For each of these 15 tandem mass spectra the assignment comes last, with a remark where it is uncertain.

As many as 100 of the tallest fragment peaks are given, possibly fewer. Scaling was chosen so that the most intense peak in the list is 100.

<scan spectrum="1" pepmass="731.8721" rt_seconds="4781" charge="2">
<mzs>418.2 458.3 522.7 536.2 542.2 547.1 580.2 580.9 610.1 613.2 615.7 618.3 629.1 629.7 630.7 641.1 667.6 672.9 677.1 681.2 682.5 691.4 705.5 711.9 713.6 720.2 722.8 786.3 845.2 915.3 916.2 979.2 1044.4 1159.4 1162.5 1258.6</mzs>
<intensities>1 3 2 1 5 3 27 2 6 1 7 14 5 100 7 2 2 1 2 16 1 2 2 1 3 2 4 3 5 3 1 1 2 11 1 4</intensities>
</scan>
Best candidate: (tmtpro)-LEAPAEEDVW - 0.99
Peaks accounted for:
| m/z | ion |
|---|---|
| 547.1 | b2 |
| 618.3 | b3 |
| 722.8 | prec-H2O 2+ |
| 786.3 | b5 |
| 845.2 | y7 |
| 915.3 | b6 |
| 1159.4 | b8 |
| 1258.6 | b9 |

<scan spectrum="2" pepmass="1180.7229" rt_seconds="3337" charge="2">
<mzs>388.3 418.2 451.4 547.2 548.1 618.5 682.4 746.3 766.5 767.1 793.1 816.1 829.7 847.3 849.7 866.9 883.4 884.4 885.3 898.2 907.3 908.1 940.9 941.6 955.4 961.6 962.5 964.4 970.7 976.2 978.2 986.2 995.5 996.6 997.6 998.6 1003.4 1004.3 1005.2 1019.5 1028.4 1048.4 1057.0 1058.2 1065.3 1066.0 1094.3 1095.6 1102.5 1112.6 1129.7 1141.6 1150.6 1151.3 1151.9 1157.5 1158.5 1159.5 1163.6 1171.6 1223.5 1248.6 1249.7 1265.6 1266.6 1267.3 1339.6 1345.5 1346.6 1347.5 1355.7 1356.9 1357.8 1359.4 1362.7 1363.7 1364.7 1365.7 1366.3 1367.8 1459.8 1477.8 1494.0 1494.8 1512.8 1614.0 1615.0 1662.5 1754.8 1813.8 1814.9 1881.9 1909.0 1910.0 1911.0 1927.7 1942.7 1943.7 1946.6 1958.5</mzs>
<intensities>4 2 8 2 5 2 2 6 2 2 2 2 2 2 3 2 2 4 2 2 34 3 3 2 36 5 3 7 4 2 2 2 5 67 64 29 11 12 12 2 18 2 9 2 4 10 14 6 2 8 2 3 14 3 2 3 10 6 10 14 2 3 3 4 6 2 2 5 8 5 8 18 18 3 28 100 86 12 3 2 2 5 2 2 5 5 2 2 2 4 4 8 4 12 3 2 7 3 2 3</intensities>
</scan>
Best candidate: (tmtpro)-LEAQTRPFDLK(tmtpro)K(tmtpro) at M+2 - 0.95
Peaks accounted for:
| m/z | ion |
|---|---|
| 418.2 | b1 |
| 451.4 | y1 |
| 547.2 | b2 |
| 618.5 | b3 |
| 746.3 | b4 |
| 847.3 | b5 |
| 883.4 | y2 |
| 996.6 | y3 |
| 1003.4 | b6 |
| 1171.6 | prec-NH3 2+ |
| 1345.5 | b9-NH3 |
| 1355.7 | y6 |
| 1362.7 | b9 |

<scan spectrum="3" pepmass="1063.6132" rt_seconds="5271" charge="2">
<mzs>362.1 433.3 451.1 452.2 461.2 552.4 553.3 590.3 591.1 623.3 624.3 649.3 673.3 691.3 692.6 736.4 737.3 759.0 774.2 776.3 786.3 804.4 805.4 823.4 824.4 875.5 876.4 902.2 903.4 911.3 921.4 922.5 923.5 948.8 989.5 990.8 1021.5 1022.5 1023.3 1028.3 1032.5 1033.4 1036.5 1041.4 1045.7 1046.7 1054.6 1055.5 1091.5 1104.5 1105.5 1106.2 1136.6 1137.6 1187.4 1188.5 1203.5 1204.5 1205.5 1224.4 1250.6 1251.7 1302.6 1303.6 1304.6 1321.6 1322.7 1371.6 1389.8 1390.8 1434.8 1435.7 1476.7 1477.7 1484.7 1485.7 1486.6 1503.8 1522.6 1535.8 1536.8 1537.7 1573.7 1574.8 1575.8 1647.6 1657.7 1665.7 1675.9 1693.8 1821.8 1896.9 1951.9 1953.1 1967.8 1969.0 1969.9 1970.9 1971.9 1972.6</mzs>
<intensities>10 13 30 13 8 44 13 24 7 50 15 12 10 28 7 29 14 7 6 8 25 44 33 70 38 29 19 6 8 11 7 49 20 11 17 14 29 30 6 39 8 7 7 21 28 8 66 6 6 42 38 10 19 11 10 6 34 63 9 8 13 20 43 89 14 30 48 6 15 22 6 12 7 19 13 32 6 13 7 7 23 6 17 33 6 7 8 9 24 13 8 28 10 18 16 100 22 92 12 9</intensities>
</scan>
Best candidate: (tmtpro)-GVETIAN(deam)DVVSLATK(tmtpro) - 0.90
Peaks accounted for:
| m/z | ion |
|---|---|
| 362.1 | b1 |
| 433.3 | a2 or y1-H2O |
| 451.1 | y1 |
| 461.2 | b2 |
| 552.4 | y2 |
| 553.3 | y2 iso1 |
| 590.3 | b3 |
| 591.1 | b3 iso1 |
| 623.3 | y3 |
| 624.3 | y3 iso1 |
| 673.3 | b4-H2O |
| 691.3 | b4 |
| 736.4 | y4 |
| 737.3 | y4 iso1 |
| 776.3 | a5 |
| 786.3 | b5-H2O |
| 804.4 | b5 |
| 823.4 | y5 |
| 824.4 | y5 iso1 |
| 875.5 | b6 |
| 876.4 | b6 iso1 |
| 922.5 | y6 |
| 923.5 | y6 iso1 |
| 1021.5 | y7 |
| 1054.6 | prec-H2O 2+ |
| 1136.6 | y8 |
| 1137.6 | y8 iso1 |
| 1187.4 | b9-NH3 |
| 1188.5 | b9-NH3 iso1 |
| 1204.5 | b9 |
| 1205.5 | b9 iso1 |
| 1251.7 | y9 |
| 1303.6 | b10 |
| 1322.7 | y10 |
| 1390.8 | b11 |
| 1435.7 | y11 |
| 1485.7 | b12-H2O |
| 1503.8 | b12 |
| 1536.8 | y12 |
| 1537.7 | y12 iso1 |
| 1574.8 | b13 |
| 1575.8 | b13 iso1 |
| 1657.7 | b14-H2O |
| 1665.7 | y13 |
| 1675.9 | b14 |

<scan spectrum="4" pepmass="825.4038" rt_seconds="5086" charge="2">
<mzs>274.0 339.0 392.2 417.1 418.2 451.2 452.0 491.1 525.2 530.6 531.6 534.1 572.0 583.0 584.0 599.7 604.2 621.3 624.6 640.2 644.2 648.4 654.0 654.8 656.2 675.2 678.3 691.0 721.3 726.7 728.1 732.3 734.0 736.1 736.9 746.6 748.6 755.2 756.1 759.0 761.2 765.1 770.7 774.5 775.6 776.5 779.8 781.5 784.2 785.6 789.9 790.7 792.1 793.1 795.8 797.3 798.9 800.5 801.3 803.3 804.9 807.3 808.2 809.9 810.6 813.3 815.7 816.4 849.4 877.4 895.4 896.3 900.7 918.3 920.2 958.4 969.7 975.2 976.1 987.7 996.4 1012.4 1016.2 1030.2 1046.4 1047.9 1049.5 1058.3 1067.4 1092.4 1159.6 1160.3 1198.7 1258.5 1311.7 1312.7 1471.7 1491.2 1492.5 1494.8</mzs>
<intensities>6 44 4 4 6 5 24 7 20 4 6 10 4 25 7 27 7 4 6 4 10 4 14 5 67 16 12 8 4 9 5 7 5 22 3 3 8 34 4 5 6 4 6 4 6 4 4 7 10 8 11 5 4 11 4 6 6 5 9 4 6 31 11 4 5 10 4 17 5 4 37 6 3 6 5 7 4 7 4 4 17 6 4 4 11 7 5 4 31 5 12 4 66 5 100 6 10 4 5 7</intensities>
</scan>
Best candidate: (tmtpro)-SVIAGYTAMLC(cam)C(cam) - 0.99
Peaks accounted for:
| m/z | ion |
|---|---|
| 339.0 | y2 |
| 392.2 | b1 |
| 452.0 | y3 |
| 491.1 | b2 |
| 583.0 | y4 |
| 584.0 | y4 iso1 |
| 604.2 | b3 |
| 654.0 | y5 |
| 654.8 | y5 iso1 |
| 675.2 | b4 |
| 732.3 | b5 |
| 755.2 | y6 |
| 756.1 | y6 iso1 |
| 816.4 | prec-H2O 2+ |
| 877.4 | b6-H2O |
| 895.4 | b6 |
| 896.3 | b6 iso1 |
| 918.3 | y7 |
| 975.2 | y8 |
| 976.1 | y8 iso1 |
| 996.4 | b7 |
| 1046.4 | y9 |
| 1049.5 | b8-H2O |
| 1067.4 | b8 |
| 1159.6 | y10 |
| 1198.7 | b9 |
| 1258.5 | y11 |
| 1311.7 | b10 |
| 1312.7 | b10 iso1 |
| 1471.7 | b11 |

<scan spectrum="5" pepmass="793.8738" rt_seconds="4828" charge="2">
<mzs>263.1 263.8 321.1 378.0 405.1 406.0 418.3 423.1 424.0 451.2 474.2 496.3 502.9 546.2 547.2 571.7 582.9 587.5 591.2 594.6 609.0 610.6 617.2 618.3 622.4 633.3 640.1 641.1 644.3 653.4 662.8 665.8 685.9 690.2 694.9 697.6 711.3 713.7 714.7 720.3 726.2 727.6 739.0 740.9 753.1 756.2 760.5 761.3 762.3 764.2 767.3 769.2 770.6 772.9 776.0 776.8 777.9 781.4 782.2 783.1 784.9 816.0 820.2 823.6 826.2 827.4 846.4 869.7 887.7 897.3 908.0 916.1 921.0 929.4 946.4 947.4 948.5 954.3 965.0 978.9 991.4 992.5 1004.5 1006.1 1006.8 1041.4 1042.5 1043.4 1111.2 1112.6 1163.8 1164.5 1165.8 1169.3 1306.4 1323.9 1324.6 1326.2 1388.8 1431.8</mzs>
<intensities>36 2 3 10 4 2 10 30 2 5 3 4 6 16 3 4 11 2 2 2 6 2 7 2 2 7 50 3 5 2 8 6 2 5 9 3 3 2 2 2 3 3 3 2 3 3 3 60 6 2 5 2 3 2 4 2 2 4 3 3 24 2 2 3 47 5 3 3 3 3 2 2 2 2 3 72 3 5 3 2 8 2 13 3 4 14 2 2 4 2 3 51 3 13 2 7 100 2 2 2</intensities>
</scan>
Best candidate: (tmtpro)-LQSGAWGC(cam)C(cam)PF - 0.99
Peaks accounted for:
| m/z | ion |
|---|---|
| 263.1 | y2 |
| 405.1 | y3-H2O |
| 418.3 | b1 |
| 423.1 | y3 |
| 424.0 | y3 iso1 |
| 546.2 | b2 |
| 547.2 | b2 iso1 |
| 582.9 | y4 |
| 633.3 | b3 |
| 640.1 | y5 |
| 641.1 | y5 iso1 |
| 690.2 | b4 |
| 761.3 | b5 |
| 762.3 | b5 iso1 |
| 784.9 | prec-H2O 2+ |
| 826.2 | y6 |
| 827.4 | y6 iso1 |
| 897.3 | y7 |
| 947.4 | b6 |
| 948.5 | b6 iso1 |
| 954.3 | y8 |
| 1004.5 | b7 |
| 1041.4 | y9 |
| 1042.5 | y9 iso1 |
| 1164.5 | b8 |
| 1169.3 | y10 |
| 1324.6 | b9 |

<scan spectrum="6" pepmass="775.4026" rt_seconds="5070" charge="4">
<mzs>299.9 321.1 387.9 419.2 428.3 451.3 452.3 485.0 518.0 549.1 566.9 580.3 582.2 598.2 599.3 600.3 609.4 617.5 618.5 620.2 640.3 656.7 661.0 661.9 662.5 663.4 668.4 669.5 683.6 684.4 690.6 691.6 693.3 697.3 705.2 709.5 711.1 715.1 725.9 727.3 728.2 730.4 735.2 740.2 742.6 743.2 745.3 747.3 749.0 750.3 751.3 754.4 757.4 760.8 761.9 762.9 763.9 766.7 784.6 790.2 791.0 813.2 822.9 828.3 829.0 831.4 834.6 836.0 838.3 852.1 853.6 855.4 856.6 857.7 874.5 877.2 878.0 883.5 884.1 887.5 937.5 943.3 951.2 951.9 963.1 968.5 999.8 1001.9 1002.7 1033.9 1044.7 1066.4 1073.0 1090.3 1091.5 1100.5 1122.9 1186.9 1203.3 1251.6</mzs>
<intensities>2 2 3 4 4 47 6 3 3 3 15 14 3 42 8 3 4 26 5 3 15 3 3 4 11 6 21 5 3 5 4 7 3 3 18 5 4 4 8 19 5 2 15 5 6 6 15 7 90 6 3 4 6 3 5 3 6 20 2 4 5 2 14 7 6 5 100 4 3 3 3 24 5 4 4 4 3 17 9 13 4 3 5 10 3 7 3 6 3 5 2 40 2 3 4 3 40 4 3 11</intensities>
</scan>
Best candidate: (tmtpro)-RAGGANSN(deam)VFSMFEQTQIQEFK(tmtpro) - 0.65; or (tmtpro)-RAGGAN(deam)SNVFSMFEQTQIQEFK(tmtpro) - 0.25
Peaks accounted for under the best match:
| m/z | ion |
|---|---|
| 451.3 | y1 |
| 452.3 | y1 iso1 |
| 566.9 | b9 2+ |
| 580.3 | y2-H2O |
| 598.2 | y2 |
| 599.3 | y2 iso1 |
| 640.3 | b10 2+ |
| 727.3 | y3 |
| 728.2 | y3 iso1 |
| 822.9 | b13 2+ |
| 831.4 | b6 |
| 855.4 | y4 |
| 856.6 | y4 iso1 |
| 887.5 | b14 2+ |
| 951.9 | b15 2+ |
| 968.5 | y5 |
| 1066.4 | b17 2+ |
| 1122.9 | b18 2+ |

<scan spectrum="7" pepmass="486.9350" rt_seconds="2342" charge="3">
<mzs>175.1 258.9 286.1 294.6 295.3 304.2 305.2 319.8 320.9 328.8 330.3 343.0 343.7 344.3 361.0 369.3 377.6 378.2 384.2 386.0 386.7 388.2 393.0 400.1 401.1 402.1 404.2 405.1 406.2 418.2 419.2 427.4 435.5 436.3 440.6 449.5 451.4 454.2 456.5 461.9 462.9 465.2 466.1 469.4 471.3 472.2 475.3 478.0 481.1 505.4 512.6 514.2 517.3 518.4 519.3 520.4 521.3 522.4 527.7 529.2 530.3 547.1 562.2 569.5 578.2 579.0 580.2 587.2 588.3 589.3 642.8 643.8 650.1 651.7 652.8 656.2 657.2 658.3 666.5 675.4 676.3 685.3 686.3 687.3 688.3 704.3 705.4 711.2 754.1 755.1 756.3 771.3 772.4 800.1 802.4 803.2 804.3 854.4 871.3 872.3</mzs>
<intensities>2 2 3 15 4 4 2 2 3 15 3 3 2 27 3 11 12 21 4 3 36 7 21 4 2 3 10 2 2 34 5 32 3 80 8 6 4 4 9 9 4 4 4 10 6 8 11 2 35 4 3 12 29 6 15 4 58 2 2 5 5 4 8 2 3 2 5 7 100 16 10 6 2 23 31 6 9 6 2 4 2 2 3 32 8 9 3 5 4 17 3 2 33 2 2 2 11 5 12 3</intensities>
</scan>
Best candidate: (tmtpro)-VLAVN(-nh3)QENER - 0.75
Peaks accounted for:
| m/z | ion |
|---|---|
| 175.1 | y1 |
| 304.2 | y2 |
| 377.6 | y6-H2O 2+ |
| 386.7 | y6 2+ |
| 393.0 | b5 2+ |
| 404.2 | b1 |
| 405.1 | b1 iso1 |
| 418.2 | y3 |
| 419.2 | y3 iso1 |
| 436.3 | y7 2+ |
| 481.1 | prec-H2O 3+ |
| 517.3 | b2 |
| 518.4 | b2 iso1 |
| 519.3 | y9-H2O 2+ |
| 521.3 | b7 2+ |
| 547.1 | y4 |
| 588.3 | b3 |
| 589.3 | b3 iso1 |
| 642.8 | b9 2+ |
| 675.4 | y5 |
| 676.3 | y5 iso1 |
| 687.3 | b4 |
| 688.3 | b4 iso1 |
| 772.4 | y6 |
| 871.3 | y7 |
| 872.3 | y7 iso1 |

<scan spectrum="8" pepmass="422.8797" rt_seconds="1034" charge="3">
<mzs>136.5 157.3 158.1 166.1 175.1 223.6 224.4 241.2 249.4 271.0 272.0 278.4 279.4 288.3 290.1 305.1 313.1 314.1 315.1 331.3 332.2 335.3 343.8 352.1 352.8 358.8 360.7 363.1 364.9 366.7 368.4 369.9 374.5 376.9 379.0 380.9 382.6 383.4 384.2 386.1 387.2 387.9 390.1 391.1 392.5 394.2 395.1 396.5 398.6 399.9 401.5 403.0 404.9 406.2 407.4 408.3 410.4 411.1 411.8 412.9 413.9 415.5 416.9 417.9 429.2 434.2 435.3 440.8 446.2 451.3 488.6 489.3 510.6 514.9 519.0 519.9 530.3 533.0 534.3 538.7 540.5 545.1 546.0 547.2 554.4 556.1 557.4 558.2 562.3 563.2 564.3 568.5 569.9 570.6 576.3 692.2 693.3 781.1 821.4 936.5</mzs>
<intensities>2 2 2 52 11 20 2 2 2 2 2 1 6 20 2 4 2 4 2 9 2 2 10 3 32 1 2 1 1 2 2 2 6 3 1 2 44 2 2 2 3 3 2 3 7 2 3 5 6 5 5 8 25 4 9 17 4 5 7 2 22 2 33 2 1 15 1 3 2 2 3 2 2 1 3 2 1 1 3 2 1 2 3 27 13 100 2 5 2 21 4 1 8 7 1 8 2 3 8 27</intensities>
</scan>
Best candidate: (tmtpro)-EEEEN(deam)RR - 0.99
Peaks accounted for:
| m/z | ion |
|---|---|
| 158.1 | y1-NH3 |
| 166.1 | y2 2+ |
| 175.1 | y1 |
| 223.6 | y3 2+ |
| 288.3 | y4 2+ |
| 331.3 | y2 |
| 343.8 | y5-H2O 2+ |
| 352.8 | y5 2+ |
| 406.2 | a1 |
| 408.3 | y6-H2O 2+ |
| 434.2 | b1 |
| 435.3 | b1 iso1 |
| 547.2 | b6 2+ |
| 563.2 | b2 |
| 564.3 | b2 iso1 |
| 692.2 | b3 |
| 693.3 | b3 iso1 |
| 821.4 | b4 |
| 936.5 | b5 |

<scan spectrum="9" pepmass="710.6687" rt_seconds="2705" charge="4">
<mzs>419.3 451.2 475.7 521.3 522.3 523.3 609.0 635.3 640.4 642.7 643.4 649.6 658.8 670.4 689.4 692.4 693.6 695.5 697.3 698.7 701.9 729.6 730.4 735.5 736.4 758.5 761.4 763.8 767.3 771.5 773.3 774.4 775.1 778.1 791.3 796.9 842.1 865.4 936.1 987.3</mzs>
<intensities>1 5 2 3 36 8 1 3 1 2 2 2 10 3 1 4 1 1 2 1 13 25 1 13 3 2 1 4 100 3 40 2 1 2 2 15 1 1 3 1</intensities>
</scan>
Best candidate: (tmtpro)-HVVQSISTQQEK(tmtpro)ETIAK(tmtpro) at M+1 - 0.99
Peaks accounted for:
| m/z | ion |
|---|---|
| 451.2 | y1 |
| 522.3 | y2 |
| 635.3 | y3 |
| 658.8 | b12 3+ |
| 701.9 | b13 3+ |
| 729.6 | b14-H2O 3+ |
| 735.5 | b14 3+ |
| 767.3 | y15 3+ or b15-H2O 3+ |
| 771.5 | b11 2+ |
| 773.3 | b15 3+ |
| 796.9 | b16 3+ |
| 936.1 | y11 2+ |

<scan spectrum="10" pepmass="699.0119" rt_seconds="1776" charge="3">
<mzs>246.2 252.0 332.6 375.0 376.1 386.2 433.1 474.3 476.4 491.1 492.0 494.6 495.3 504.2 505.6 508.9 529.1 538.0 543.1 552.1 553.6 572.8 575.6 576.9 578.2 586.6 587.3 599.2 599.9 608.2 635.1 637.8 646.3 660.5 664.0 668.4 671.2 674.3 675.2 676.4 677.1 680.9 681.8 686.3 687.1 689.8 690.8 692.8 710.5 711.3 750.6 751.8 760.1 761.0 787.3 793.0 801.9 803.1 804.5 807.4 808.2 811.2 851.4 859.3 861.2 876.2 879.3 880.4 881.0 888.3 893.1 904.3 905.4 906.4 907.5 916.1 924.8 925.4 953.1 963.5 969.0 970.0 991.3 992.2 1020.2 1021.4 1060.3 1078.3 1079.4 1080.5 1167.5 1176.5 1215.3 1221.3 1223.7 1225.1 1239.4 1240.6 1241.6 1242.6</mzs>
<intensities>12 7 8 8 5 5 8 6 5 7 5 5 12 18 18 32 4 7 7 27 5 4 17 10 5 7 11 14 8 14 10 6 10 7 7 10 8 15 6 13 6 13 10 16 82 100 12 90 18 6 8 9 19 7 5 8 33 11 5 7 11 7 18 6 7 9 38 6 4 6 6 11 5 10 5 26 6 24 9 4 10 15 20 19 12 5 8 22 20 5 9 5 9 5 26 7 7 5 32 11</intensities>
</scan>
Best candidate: (tmtpro)-C(cam)QAGSAHSSTEVTVEAR at M+1 - 0.99
Peaks accounted for:
| m/z | ion |
|---|---|
| 375.0 | y3 |
| 508.9 | b7 2+ |
| 552.1 | b8 2+ |
| 608.2 | y11 2+ |
| 646.3 | b10 2+ or b3-H2O |
| 674.3 | y6 |
| 675.2 | y6 iso1 |
| 687.1 | y13 2+ |
| 692.8 | prec-H2O 3+ |
| 760.1 | b12 2+ |
| 801.9 | b13-H2O 2+ |
| 808.2 | b5 |
| 879.3 | b6 |
| 880.4 | b6 iso1 |
| 904.3 | y8 |
| 905.4 | y8 iso1 |
| 924.8 | b15 2+ |
| 991.3 | y9 |
| 1060.3 | y10-H2O |
| 1078.3 | y10 |
| 1215.3 | y11 |

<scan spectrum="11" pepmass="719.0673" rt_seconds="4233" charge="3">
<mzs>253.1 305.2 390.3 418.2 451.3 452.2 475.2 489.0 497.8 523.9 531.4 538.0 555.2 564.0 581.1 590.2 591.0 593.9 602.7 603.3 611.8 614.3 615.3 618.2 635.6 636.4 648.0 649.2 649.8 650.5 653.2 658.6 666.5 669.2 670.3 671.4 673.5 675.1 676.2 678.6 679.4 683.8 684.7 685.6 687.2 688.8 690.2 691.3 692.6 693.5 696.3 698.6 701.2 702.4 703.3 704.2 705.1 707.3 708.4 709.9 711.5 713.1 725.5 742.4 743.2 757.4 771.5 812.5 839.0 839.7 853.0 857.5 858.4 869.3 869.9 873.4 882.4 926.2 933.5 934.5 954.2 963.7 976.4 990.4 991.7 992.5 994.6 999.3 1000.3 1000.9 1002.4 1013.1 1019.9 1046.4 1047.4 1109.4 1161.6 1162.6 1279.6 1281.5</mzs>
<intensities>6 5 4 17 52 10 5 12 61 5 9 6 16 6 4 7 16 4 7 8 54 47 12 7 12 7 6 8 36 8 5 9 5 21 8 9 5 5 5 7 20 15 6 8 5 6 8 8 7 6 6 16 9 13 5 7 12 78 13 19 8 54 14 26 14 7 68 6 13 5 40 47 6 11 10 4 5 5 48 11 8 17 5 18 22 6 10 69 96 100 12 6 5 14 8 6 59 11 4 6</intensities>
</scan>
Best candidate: (tmtpro)-LLSSLDIDHN(deam)QYK(tmtpro) - 0.95
Peaks accounted for:
| m/z | ion |
|---|---|
| 390.3 | a1 |
| 418.2 | b1 |
| 451.3 | y1 |
| 452.2 | y1 iso1 |
| 497.8 | y5 2+ |
| 523.9 | b7 2+ |
| 531.4 | b2 |
| 555.2 | y6 2+ |
| 590.2 | a3 |
| 611.8 | y7 2+ |
| 614.3 | y2 |
| 615.3 | y2 iso1 |
| 618.2 | b3 |
| 649.8 | b9 2+ |
| 669.2 | y8 2+ |
| 707.3 | b10 2+ |
| 713.1 | prec-H2O 3+ |
| 742.4 | y3 |
| 743.2 | y3 iso1 |
| 771.5 | b11 2+ |
| 853.0 | b12 2+ |
| 857.5 | y4 |
| 858.4 | y4 iso1 |
| 869.3 | y12 2+ |
| 933.5 | b6 |
| 934.5 | b6 iso1 |
| 976.4 | y5-H2O |
| 994.6 | y5 |
| 1046.4 | b7 |
| 1047.4 | b7 iso1 |
| 1161.6 | b8 |
| 1162.6 | b8 iso1 |

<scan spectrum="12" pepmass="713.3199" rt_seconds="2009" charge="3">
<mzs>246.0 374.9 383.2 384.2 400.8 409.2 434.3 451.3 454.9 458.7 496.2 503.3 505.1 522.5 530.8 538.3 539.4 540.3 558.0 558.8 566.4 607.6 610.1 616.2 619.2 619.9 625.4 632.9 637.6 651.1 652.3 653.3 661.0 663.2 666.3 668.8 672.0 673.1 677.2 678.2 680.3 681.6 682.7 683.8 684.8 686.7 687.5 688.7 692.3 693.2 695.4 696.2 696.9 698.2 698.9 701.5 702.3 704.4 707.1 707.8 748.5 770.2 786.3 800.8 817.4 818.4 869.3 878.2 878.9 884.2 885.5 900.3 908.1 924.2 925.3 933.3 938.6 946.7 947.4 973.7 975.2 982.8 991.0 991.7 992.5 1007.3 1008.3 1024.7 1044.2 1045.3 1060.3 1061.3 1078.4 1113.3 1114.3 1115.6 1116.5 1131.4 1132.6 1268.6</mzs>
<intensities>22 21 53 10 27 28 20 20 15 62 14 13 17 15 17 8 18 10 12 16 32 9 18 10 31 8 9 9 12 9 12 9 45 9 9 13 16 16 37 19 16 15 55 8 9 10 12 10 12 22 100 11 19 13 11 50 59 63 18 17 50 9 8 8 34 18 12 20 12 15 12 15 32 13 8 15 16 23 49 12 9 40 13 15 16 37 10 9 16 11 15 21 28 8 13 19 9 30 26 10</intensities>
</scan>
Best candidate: no confident match

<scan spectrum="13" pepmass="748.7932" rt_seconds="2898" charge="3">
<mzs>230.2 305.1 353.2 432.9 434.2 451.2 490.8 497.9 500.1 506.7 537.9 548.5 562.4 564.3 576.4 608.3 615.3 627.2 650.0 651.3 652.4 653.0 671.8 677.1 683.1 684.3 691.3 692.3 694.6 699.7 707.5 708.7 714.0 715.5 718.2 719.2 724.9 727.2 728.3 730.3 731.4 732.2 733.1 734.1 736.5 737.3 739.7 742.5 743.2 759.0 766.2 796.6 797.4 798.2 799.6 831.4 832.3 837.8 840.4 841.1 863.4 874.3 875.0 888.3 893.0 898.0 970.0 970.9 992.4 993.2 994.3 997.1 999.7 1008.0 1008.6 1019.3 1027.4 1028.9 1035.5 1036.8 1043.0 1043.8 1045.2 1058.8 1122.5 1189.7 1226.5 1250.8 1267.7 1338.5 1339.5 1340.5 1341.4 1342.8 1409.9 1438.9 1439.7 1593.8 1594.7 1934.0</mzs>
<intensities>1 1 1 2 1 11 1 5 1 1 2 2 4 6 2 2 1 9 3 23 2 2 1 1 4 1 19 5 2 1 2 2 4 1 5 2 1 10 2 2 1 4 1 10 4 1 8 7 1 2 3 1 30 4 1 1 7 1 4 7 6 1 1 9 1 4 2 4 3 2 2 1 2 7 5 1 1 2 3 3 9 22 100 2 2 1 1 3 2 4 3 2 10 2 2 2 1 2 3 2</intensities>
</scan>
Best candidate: (tmtpro)-KK(tmtpro)EEEELVSLK(tmtpro) - 0.70; or K(tmtpro)K(tmtpro)EEEELVSLK(tmtpro) - 0.15
Peaks accounted for under the best match:
| m/z | ion |
|---|---|
| 451.2 | y1 |
| 497.9 | b3 2+ |
| 562.4 | b4 2+ |
| 564.3 | y2 |
| 627.2 | b5 2+ |
| 651.3 | y3 |
| 652.4 | y3 iso1 |
| 691.3 | b6 2+ |
| 739.7 | b7-NH3 2+ |
| 797.4 | b8 2+ |
| 841.1 | b9 2+ |
| 863.4 | y5 |
| 888.3 | b10-H2O 2+ |
| 992.4 | y6 |
| 1250.8 | y8 |
| 1593.8 | b8 |

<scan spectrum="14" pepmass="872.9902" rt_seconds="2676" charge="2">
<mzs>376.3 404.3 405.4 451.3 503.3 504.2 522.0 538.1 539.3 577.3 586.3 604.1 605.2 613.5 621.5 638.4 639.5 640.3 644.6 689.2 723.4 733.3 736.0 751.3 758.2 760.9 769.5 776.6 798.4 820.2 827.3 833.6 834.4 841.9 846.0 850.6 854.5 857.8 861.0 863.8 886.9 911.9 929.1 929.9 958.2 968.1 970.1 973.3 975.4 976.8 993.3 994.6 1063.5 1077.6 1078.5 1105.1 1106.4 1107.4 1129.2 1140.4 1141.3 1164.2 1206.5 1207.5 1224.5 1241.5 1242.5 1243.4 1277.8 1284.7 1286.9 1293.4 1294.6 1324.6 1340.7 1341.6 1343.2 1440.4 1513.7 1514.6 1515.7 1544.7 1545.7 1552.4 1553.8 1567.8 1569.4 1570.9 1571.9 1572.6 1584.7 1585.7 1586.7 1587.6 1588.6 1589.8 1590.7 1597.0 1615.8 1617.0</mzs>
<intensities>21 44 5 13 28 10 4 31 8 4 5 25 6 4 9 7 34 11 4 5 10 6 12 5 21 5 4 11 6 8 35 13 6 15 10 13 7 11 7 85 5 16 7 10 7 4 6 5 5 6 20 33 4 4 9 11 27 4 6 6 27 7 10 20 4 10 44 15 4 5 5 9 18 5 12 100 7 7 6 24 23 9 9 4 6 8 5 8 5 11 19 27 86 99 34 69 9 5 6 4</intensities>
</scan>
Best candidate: (tmtpro)-VVTFC(cam)GHTSK(tmtpro) at M+1 - 0.99
Peaks accounted for:
| m/z | ion |
|---|---|
| 376.3 | a1 |
| 404.3 | b1 |
| 405.4 | b1 iso1 |
| 451.3 | y1 |
| 503.3 | b2 |
| 504.2 | b2 iso1 |
| 538.1 | y2 |
| 539.3 | y2 iso1 |
| 586.3 | b3-H2O |
| 604.1 | b3 |
| 605.2 | b3 iso1 |
| 639.5 | y3 |
| 640.3 | y3 iso1 |
| 723.4 | a4 |
| 733.3 | b4-H2O |
| 751.3 | b4 |
| 776.6 | y4 |
| 833.6 | y5 |
| 834.4 | y5 iso1 |
| 863.8 | prec-H2O 2+ |
| 975.4 | y6-H2O |
| 993.3 | y6 |
| 1140.4 | y7 |
| 1206.5 | b8 |
| 1224.5 | y8-NH3 |
| 1241.5 | y8 |
| 1293.4 | b9 |
| 1340.7 | y9 |

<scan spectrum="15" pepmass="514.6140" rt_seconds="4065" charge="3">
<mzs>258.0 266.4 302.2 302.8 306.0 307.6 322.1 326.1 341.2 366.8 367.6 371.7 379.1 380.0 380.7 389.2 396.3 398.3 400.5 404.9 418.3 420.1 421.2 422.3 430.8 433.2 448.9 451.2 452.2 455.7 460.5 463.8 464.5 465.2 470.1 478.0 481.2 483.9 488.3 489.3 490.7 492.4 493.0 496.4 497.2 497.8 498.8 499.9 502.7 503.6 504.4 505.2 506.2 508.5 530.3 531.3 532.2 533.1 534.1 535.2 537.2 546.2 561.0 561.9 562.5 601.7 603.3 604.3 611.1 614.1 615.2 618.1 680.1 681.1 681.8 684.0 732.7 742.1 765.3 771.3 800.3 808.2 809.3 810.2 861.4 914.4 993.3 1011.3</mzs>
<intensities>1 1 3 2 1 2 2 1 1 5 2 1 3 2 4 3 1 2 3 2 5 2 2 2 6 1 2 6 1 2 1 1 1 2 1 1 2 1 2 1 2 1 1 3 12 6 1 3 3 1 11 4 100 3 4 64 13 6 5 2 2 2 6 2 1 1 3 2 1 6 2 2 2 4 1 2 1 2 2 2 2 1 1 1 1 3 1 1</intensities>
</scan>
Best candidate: (tmtpro)-LIPN(deam)GQYEFR - 0.90
Peaks accounted for:
| m/z | ion |
|---|---|
| 322.1 | y2 |
| 418.3 | b1 |
| 451.2 | y3 |
| 452.2 | y3 iso1 |
| 497.2 | y8-H2O 2+ |
| 506.2 | y8 2+ |
| 531.3 | b2 |
| 532.2 | b2 iso1 |
| 546.2 | b7 2+ |
| 914.4 | y7 |

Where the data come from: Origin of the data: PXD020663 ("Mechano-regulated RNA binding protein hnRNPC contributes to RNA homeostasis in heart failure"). The biological source of the sample is Homo sapiens. Protein digestion was performed with trypsin. Measured on Orbitrap Fusion Lumos (CID). Fragment masses are of low resolution, good to about 0.5 m/z.